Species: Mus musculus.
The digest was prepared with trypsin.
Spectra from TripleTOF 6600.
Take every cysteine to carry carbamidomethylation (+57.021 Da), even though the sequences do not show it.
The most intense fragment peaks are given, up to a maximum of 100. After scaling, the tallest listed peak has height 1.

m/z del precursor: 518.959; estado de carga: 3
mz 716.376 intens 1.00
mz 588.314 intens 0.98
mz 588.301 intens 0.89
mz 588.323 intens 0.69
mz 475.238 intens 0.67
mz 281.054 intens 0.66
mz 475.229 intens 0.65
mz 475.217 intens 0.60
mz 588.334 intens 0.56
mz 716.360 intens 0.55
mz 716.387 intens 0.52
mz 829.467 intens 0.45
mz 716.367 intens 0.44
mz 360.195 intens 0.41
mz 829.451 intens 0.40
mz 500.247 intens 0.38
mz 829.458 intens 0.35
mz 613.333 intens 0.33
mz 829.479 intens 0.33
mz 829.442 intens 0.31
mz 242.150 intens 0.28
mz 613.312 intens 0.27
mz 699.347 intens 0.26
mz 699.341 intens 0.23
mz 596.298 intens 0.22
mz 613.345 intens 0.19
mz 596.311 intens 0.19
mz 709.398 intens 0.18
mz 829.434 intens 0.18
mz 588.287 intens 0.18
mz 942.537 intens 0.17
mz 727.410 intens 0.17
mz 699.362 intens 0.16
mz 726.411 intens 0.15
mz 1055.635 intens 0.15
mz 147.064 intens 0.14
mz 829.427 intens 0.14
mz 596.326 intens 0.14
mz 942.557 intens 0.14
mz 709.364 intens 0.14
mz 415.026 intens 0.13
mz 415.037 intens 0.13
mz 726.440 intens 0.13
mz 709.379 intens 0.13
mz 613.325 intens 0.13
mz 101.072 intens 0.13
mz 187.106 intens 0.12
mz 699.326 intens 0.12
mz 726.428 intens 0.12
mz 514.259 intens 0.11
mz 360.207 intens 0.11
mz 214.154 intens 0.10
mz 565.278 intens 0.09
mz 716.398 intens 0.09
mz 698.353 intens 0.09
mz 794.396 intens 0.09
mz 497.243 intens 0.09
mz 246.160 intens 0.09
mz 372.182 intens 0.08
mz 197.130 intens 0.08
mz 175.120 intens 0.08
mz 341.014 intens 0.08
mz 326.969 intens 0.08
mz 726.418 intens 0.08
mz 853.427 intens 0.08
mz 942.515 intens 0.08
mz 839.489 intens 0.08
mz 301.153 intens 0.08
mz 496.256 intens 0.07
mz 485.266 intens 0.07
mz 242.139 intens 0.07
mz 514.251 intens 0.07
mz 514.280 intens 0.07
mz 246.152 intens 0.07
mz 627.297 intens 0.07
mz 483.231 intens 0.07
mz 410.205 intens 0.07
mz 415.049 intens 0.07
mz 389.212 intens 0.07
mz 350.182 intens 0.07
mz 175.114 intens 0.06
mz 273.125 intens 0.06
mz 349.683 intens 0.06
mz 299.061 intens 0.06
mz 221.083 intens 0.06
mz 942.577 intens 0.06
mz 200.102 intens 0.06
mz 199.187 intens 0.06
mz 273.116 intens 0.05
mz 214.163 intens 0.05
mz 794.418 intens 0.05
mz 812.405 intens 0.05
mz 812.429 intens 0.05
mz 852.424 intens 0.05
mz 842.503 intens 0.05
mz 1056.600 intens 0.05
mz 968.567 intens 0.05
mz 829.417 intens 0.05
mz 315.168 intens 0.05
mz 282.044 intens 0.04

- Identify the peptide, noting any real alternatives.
  VSNAQLLLQIDNAR
Confidence: almost certain, 99%

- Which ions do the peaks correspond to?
  175.120 -> y1; 246.160 -> y2; 360.195 -> y3; 475.229 -> y4; 588.314 -> y5; 716.367 -> y6; 829.451 -> y7; 942.537 -> y8; 1055.635 -> y9; 187.106 -> b2; 301.153 -> b3; 372.182 -> b4; 500.247 -> b5; 613.333 -> b6; 726.411 -> b7; 839.489 -> b8; 698.353 -> y6-H2O; 699.341 -> y6-NH3; 349.683 -> y6-H2O++; 812.429 -> y7-NH3; 596.298 -> b6-NH3; 709.379 -> b7-NH3; 101.072 -> imm Q

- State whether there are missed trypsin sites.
  None.

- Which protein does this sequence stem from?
  Keratin, type I cytoskeletal 12 (Krt12, Q64291), residues 188 to 201.

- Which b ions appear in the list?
  b2, b3, b4, b5, b6, b7 and b8.

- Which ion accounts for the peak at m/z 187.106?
  Identity of m/z 187.106: b2 - the first 2 residues (VS), charge 1+.